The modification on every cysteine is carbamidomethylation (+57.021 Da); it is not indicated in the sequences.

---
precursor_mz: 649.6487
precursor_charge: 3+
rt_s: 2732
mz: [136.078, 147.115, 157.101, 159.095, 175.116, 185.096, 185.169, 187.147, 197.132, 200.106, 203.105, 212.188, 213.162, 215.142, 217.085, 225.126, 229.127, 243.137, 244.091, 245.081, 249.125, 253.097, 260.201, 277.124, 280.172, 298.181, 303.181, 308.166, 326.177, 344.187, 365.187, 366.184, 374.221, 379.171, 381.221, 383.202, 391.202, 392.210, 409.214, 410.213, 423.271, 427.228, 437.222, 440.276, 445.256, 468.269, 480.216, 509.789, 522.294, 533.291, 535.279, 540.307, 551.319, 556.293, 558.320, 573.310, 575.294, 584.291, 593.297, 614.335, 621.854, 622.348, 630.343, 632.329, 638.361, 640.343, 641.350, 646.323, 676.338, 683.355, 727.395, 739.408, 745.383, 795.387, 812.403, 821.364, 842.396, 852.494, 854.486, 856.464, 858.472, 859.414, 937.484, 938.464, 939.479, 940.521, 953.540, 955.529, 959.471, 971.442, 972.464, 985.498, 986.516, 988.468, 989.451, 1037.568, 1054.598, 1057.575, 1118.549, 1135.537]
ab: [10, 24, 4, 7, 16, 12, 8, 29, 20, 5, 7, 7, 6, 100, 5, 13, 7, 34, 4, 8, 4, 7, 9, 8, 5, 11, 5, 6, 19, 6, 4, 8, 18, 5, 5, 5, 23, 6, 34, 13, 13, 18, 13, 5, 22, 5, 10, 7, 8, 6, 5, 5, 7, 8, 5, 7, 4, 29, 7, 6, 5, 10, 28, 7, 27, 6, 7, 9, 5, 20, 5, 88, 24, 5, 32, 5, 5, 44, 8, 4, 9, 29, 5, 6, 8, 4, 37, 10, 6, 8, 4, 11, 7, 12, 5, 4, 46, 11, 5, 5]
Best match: HDIAFVEFENDGQAGAAR
Confidence: high, 99%
Modified residues: none
Elemental formula: C84H123N25O29
Theoretical neutral mass: 1945.8919 Da
Intensity explained: 24%
Cleavages seen: 14 of 17
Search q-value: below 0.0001
Taxon: Homo sapiens
Neutral mass: 1945.924 Da
Order taken from the database: H1-D2, G15-A17
Fragment annotation: 175.116 is y1 | 229.127 is y2-NH3 | 253.097 is b2 | 366.184 is b3 | 374.221 is y4 | 437.222 is b4 | 445.256 is y5 | 556.293 is y6-NH3 | 573.310 is y6 | 584.291 is b5 | 630.343 is y7 | 683.355 is b6 | 745.383 is y8 | 812.403 is b7 | 842.396 is y9-NH3 | 859.414 is y9 | 959.471 is b8 | 971.442 is y10-NH3 | 988.468 is y10 | 1135.537 is y11

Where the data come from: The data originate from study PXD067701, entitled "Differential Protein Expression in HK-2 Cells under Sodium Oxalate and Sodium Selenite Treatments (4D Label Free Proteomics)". Species: Homo sapiens. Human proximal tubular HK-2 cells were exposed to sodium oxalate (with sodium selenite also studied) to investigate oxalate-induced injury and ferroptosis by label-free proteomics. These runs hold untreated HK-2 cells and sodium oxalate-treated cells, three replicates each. The proteins had been digested by trypsin. MS/MS on Q Exactive, fragmentation by HCD.